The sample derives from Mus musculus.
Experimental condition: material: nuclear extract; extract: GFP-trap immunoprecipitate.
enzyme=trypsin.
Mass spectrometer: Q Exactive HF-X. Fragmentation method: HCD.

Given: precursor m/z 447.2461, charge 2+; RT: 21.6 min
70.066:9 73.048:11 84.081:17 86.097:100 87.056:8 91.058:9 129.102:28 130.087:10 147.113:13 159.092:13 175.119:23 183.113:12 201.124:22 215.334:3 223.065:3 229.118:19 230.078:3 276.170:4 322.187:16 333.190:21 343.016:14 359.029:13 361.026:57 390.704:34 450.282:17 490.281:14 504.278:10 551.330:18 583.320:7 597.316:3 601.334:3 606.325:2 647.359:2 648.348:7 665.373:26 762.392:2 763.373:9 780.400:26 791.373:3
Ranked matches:
1. LDNTKFR	99%
PTMs: none; Elemental formula: C39H64N12O12; Monoisotopic mass: 892.4767 Da; Error: +1.1 ppm; Matched intensity: 61%; Backbone bonds with an ion: 6 of 6; Species: Mus musculus; Stretches of unproven order: none
Interpreted peaks: 84.08 = imm(K-NH3); 86.10 = imm(L/I); 87.06 = imm(N); 175.12 = y1; 201.12 = a2; 229.12 = b2; 230.08 = internal-DN; 276.17 = y4²⁺; 322.19 = y2; 333.19 = y5²⁺; 390.70 = y6²⁺; 450.28 = y3; 551.33 = y4; 647.36 = y5-H2O; 648.35 = y5-NH3; 665.37 = y5; 762.39 = y6-H2O; 763.37 = y6-NH3; 780.40 = y6